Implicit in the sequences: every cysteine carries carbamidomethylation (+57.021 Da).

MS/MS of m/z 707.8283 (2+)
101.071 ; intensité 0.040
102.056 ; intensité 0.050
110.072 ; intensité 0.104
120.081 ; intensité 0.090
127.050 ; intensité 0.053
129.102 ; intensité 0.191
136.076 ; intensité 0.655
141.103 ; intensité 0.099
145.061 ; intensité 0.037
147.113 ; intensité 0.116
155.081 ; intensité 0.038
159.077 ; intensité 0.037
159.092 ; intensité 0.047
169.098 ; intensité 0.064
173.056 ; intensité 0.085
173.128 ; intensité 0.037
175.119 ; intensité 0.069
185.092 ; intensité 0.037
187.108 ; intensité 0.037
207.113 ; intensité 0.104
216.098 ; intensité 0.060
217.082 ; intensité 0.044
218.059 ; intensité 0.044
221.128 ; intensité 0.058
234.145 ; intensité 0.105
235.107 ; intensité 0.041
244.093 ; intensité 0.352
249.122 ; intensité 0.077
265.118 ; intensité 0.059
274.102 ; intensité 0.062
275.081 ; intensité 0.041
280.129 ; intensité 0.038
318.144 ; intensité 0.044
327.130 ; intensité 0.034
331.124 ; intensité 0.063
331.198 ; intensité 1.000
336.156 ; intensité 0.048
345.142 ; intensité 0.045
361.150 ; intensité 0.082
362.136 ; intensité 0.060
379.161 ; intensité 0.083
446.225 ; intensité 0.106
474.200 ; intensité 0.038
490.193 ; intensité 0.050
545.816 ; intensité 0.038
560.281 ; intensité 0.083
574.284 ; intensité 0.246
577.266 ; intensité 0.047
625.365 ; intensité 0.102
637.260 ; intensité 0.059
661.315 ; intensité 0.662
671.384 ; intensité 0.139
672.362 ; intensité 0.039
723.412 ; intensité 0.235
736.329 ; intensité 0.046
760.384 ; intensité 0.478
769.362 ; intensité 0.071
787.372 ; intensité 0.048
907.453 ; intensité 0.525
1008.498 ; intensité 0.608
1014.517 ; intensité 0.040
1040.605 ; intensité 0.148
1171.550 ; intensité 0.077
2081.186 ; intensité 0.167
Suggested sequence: GDAYTFVSGADPSK (confidence 99%)
Molecular formula: C62H91N15O23 | Calculated mass: 1413.6412 Da | Precursor mass error: +0.6 ppm | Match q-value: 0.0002 | From protein: Probable eukaryotic initiation factor 4A (Tb08.29O9.160, Q580H2) | Location: 418-431 | Neutral mass: 1413.642 Da
Peaks accounted for: {"y(1)": 147.113, "y(2)": 234.145, "y(3)": 331.198, "y(4)": 446.225, "y(6)": 574.284, "y(7)": 661.315, "y(8)": 760.384, "y(9)": 907.453, "y(10)": 1008.498, "b(2)": 173.056, "b(3)": 244.093, "y(1)-H2O": 129.102, "b(5)-H2O": 490.193, "b(6)-H2O": 637.260, "b(7)-H2O": 736.329, "a(2)": 145.061, "a(3)": 216.098, "int(VS-H2O)": 169.098, "int(PS)": 185.092, "int(VS)": 187.108, "int(AY-CO)": 207.113, "int(TF-CO)": 221.128, "int(AY)": 235.107, "int(TF)": 249.122, "int(YT)": 265.118, "int(AYT-H2O)": 318.144, "int(SGAD)": 331.124, "int(AYT)": 336.156, "immonium F": 120.081, "immonium Y": 136.076}

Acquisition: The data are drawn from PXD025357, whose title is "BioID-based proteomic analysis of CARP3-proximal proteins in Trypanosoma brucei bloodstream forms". Species of origin: Trypanosoma brucei. Experimental condition: material: cells; time: bloodstream form. Digest: trypsin. Instrument of acquisition: Q Exactive. Fragment m/z values are singly charged equivalents where a charge could be assigned, and as recorded otherwise.